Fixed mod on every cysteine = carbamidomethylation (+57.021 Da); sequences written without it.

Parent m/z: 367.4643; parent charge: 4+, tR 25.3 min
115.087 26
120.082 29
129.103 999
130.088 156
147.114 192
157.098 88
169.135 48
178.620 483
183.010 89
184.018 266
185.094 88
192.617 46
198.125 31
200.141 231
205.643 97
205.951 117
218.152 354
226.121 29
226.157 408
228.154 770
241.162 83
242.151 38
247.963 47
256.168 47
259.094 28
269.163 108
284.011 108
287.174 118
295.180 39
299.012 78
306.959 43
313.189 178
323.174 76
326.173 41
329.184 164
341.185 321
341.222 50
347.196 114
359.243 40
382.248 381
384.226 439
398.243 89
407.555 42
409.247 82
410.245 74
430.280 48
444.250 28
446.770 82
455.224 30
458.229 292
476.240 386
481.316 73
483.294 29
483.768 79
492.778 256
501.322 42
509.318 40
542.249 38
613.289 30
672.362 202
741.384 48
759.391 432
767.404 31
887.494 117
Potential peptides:
- AKSPVPKSPVEEAK: 99%
Formula: C65H111N17O21
Calculated monoisotopic mass: 1465.8140 Da
Source protein: Neurofilament medium polypeptide (NEFM, P07197)
Species: Homo sapiens
Peak assignments: 147.11: y1, 218.15: y2, 347.20: y3, 476.24: y4, 672.36: y6, 759.39: y7, 887.49: y8, 444.25: y8²⁺, 492.78: y9²⁺, 200.14: b2, 287.17: b3, 384.23: b4, 192.62: b4²⁺, 483.29: b5, 242.15: b5²⁺, 398.24: b8²⁺, 446.77: b9²⁺, 129.10: y1-H2O, 130.09: y1-NH3, 329.18: y3-H2O, 458.23: y4-H2O, 741.38: y7-H2O, 483.77: y9-H2O²⁺, 269.16: b3-H2O, 157.10: int(SP-CO), 185.09: int(SP), 226.16: int(PK), 259.09: int(EE), 295.18: int(KSP-H2O), 313.19: int(KSP), 326.17: int(PVE), 410.25: int(PKSP)

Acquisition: Sampled organism(s): Homo sapiens. Proteins were digested with trypsin. The spectra were recorded with HCD fragmentation.